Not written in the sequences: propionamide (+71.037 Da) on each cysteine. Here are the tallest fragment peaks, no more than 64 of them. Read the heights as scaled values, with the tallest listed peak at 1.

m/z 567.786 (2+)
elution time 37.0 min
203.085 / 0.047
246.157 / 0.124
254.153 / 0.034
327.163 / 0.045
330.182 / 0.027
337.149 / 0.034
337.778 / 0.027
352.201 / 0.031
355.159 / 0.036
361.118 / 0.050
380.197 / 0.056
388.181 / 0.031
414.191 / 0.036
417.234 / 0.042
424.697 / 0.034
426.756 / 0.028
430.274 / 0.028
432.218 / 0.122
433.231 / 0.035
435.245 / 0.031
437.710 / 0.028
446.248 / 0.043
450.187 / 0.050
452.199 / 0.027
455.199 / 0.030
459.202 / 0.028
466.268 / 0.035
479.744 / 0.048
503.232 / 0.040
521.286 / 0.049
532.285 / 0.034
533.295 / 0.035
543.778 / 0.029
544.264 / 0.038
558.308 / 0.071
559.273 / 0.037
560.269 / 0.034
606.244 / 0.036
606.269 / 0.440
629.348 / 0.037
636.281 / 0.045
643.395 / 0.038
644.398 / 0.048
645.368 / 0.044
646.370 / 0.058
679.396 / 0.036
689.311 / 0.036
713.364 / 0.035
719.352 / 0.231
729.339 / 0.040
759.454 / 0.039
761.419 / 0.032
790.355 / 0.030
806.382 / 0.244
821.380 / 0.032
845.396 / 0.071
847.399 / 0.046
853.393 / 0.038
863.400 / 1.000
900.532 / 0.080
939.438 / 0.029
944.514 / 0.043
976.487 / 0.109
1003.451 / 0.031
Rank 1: ASIGSLCADAR
Conf.: 0.99
Mods: only the fixed ones | Molecular formula: C45H79N15O17S | Explained intensity: 56% | Species: Homo sapiens | Observed mass: 1133.557 Da
Peak assignments: 246.157 = y2; 432.218 = y4; 606.269 = y5; 719.352 = y6; 806.382 = y7; 863.400 = y8; 976.487 = y9; 845.396 = y8-H2O; 479.744 = y9-H2O 2+; 254.153 = b3-H2O; 559.273 = precursor-NH3 2+; 361.118 = CAD internal

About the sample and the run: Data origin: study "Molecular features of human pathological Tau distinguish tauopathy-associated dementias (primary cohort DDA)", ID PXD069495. Derived from Homo sapiens. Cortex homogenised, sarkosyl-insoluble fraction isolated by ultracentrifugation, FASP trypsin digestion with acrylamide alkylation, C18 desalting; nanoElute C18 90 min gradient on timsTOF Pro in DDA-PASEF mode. The sample: material: cerebral cortex; clinical group: chronic traumatic encephalopathy; extract: sarkosyl-insoluble fraction. Proteolysis was carried out with trypsin. Measurements were performed with timsTOF Pro as the instrument.